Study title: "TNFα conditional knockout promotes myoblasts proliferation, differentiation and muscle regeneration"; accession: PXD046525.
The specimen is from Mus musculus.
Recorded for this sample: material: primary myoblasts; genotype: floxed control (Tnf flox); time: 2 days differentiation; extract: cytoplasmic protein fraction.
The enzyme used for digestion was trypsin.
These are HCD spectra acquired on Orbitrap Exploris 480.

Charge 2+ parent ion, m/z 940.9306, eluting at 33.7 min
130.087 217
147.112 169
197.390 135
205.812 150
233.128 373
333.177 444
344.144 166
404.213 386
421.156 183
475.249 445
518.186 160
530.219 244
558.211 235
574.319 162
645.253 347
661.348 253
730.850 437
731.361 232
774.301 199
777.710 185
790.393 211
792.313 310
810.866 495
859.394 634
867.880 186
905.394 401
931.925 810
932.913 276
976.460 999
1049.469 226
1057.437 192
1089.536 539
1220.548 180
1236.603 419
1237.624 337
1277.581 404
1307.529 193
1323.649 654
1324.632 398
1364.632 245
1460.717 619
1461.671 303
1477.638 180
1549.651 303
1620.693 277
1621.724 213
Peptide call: YPC[+57.0215]HSFIGEESVAAGEK
Certainty: confident
Also possible: none in contention
Modified residues: carbamidomethylation on C3
Organism: Mus musculus
Precursor neutral mass: 1879.847 Da
Stretches of unproven order: G8-E9, G15-E16
Explained peaks: 130.087 [y1-NH3], 147.112 [y1], 233.128 [a2], 333.177 [y3], 404.213 [y4], 421.156 [b3], 475.249 [y5], 530.219 [a4], 558.211 [b4], 574.319 [y6], 645.253 [b5], 661.348 [y7], 730.850 [y14++], 774.301 [b6-H2O], 790.393 [y8], 792.313 [b6], 810.866 [y15++], 859.394 [y16++], 867.880 [b16++], 905.394 [b7], 931.925 [precursor-H2O++], 976.460 [y10], 1089.536 [y11], 1236.603 [y12], 1307.529 [b11], 1323.649 [y13], 1460.717 [y14], 1477.638 [b13]